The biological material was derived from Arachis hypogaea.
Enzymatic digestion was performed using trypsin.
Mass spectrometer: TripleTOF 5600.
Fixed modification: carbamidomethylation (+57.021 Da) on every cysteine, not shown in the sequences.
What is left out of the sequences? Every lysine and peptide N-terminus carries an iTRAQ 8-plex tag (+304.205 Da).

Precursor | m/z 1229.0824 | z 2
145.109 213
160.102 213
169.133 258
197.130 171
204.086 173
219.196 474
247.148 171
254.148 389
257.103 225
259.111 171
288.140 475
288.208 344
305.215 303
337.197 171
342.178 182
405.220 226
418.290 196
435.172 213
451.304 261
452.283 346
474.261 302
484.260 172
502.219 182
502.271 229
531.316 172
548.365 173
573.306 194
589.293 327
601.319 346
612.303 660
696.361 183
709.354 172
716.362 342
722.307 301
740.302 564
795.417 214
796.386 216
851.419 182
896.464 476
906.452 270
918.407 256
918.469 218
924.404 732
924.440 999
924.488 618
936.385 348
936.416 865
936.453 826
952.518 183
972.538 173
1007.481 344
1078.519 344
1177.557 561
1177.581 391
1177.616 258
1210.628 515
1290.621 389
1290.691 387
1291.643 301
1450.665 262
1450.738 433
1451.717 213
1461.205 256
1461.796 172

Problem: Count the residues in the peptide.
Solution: 20 residues in total.

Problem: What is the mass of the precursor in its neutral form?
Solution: Taking the proton mass 1.00728 off the m/z and then multiplying by 2 gives 2456.150 Da.

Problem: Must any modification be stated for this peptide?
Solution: Modifications to report: none.

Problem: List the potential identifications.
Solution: FCPSQPGVICAPVGTFVDSD
Probability correct: 0.99

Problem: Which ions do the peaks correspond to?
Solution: 254.148: int. PGV; 435.172: y4; 452.283: b1; 612.303: b2; 709.354: b3; 722.307: y7-H2O; 740.302: y7; 796.386: b4; 906.452: b5-H2O; 918.407: y9-H2O; 924.440: b5; 936.416: y9; 1007.481: y10; 1078.519: b7; 1177.581: b8; 1290.691: b9; 1450.738: b10

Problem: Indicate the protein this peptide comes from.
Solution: Uncharacterized protein (Ahy_A05g023646, A0A445D4P4), residues 156 to 175.